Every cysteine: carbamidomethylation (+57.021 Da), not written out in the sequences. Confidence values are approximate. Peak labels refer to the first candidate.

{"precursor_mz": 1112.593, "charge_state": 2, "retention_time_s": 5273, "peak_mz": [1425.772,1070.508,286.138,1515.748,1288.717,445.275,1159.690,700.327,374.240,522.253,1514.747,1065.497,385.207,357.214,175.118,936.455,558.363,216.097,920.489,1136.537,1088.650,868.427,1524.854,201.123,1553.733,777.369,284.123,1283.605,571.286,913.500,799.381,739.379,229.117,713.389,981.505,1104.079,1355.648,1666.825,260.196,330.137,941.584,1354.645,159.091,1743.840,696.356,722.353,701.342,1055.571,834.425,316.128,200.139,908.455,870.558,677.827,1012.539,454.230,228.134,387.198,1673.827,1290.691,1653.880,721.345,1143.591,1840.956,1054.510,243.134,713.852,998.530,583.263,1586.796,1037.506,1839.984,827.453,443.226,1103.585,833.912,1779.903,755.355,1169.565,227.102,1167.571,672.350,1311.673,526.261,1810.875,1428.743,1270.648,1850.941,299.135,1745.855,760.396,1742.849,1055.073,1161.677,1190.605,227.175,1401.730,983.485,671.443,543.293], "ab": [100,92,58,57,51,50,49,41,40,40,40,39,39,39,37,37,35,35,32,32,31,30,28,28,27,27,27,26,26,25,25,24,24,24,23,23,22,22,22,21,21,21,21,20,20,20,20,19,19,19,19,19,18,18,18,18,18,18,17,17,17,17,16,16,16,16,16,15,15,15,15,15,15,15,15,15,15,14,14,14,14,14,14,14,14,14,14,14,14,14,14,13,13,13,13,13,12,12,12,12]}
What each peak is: 260.196 y(2) | 374.240 y(3) | 445.275 y(4) | 558.363 y(5) | 671.443 y(6) | 941.584 y(9) | 1088.650 y(10) | 1159.690 y(11) | 1288.717 y(12) | 1425.772 y(13) | 713.389 y(13)++ | 1524.854 y(14) | 1653.880 y(15) | 827.453 y(15)++ | 1839.984 y(16) | 920.489 y(16)++ | 998.530 y(18)++ | 1055.073 y(19)++ | 229.117 b(2) | 286.138 b(3) | 385.207 b(4) | 571.286 b(5) | 700.327 b(6) | 936.455 b(8) | 1065.497 b(9) | 1136.537 b(10) | 1283.605 b(11) | 1354.645 b(12) | 677.827 b(12)++ | 1553.733 b(14) | 777.369 b(14)++ | 1666.825 b(15) | 833.912 b(15)++ | 1779.903 b(16) | 1850.941 b(17) | 357.214 y(3)-NH3 | 201.123 a(2) | 543.293 a(5) | 908.455 a(8) | 1037.506 a(9) | 1103.585 p-H2O++ | 1104.079 p-NH3++ | 200.139 int. NL-CO | 227.175 int. IL | 228.134 int. NL | 316.128 int. WE | 159.091 Imm-W | 1055.571 y(19)++ iso1 | 1355.648 b(12) iso1
Assignment: DIGVWEVHEAFAAQILANLK 0.99
PTMs: none; Molecular formula: C103H158N26O29; Monoisotopic mass: 2223.1688 Da; Matched intensity: 55%; Source protein: acetyl-CoA C-acyltransferase (100115579, A0A7M7GBC1); Species: Nasonia vitripennis

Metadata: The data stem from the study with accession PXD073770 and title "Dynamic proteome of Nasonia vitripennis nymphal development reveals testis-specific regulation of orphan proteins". Sampled organism(s): Nasonia vitripennis. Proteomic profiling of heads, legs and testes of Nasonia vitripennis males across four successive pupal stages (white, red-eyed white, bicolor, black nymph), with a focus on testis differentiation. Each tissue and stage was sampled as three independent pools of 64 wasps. Enzymatic digestion was performed using trypsin. Analysis was carried out on Q Exactive HF.